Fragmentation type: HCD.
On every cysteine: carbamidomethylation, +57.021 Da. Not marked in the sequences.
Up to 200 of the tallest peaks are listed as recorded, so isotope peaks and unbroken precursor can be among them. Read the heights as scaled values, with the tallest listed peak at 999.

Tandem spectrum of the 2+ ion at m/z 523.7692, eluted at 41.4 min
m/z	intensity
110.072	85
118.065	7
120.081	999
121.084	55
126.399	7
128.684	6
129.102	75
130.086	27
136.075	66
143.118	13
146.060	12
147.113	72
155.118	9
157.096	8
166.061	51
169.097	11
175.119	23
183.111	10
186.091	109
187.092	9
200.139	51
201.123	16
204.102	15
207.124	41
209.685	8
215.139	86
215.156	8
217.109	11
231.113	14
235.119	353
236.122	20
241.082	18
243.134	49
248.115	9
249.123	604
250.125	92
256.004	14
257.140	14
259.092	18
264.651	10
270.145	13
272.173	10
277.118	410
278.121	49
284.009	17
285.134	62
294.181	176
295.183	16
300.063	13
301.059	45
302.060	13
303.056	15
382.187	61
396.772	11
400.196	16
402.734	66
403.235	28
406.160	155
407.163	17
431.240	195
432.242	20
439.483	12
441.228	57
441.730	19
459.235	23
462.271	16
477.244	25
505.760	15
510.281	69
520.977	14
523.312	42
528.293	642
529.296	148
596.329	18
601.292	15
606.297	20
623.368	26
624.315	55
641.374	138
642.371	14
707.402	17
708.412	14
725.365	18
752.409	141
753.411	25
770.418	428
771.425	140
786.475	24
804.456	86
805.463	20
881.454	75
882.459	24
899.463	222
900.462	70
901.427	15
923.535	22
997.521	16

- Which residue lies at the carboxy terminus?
  K = lysine.

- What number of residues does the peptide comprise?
  Its length is 8 residues.

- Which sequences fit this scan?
  FEELPHFK
Assignment confidence: secure
Alternatives: none found

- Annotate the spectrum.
  m/z 110.072: immonium H
m/z 120.081: immonium F
m/z 121.084: immonium F 13C
m/z 129.102: y1-H2O
m/z 130.086: y1-NH3
m/z 147.113: y1
m/z 207.124: PH-CO internal
m/z 215.139: EL-CO internal
m/z 235.119: PH internal
m/z 236.122: PH internal 13C
m/z 241.082: EE-H2O internal
m/z 243.134: EL internal
m/z 249.123: a2
m/z 250.125: a2 13C
m/z 257.140: HF-CO internal
m/z 259.092: EE internal
m/z 264.651: y4++
m/z 277.118: b2
m/z 278.121: b2 13C
m/z 285.134: HF internal
m/z 294.181: y2
m/z 295.183: y2 13C
m/z 382.187: PHF internal
m/z 406.160: b3
m/z 407.163: b3 13C
m/z 431.240: y3
m/z 432.242: y3 13C
m/z 441.228: y7-H2O++
m/z 441.730: y7-H2O++ 13C
m/z 477.244: ELPH internal
m/z 510.281: y4-H2O
m/z 528.293: y4
m/z 529.296: y4 13C
m/z 641.374: y5
m/z 642.371: y5 13C
m/z 752.409: y6-H2O
m/z 753.411: y6-H2O 13C
m/z 770.418: y6
m/z 771.425: y6 13C
m/z 881.454: y7-H2O
m/z 882.459: y7-H2O 13C
m/z 899.463: y7
m/z 900.462: y7 13C

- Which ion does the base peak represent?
  The annotation at m/z 120.081 is immonium F, which stands for the immonium ion of phenylalanine.

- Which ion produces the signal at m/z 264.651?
  m/z 264.651 is assigned as y4++, that is, the last 4 residues (PHFK), charge 2+.